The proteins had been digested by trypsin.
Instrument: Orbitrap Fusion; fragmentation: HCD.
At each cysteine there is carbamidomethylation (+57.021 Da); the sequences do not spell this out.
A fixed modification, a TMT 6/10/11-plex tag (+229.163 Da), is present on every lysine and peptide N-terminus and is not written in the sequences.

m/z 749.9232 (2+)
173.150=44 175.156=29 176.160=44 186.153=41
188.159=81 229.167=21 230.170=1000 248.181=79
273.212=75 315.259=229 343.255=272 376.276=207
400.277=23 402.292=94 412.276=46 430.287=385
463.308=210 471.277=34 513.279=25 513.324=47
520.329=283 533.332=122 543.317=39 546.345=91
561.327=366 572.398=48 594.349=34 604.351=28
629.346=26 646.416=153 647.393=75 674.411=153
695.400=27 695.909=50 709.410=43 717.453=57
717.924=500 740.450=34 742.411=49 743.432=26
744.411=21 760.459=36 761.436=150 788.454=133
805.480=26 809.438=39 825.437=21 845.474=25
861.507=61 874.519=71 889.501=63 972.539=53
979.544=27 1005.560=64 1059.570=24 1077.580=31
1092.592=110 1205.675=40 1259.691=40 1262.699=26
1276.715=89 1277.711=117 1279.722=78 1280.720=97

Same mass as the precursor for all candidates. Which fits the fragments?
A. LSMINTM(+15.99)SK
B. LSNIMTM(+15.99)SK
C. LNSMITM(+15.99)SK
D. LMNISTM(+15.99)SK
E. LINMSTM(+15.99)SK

A.

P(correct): 99%
Labelled peaks: whole tag (230.170), p-64^2+ (717.924), b2 (430.287), b3 (561.327), b1 (343.255), a1 (315.259), y2 (463.308), y1 (376.276), a4 (646.416), b4 (674.411), y5-64 (761.436), b5 (788.454), a3 (533.332), y8-64 (1092.592), a2 (402.292), y3-64 (546.345), y4-64 (647.393), y6-64 (874.519), y7-64 (1005.560), b6 (889.501), a6 (861.507), b7-64 (972.539), b2-18 (412.276), b3-18 (543.317), a5 (760.459), b8-64 (1059.570), y5 (825.437)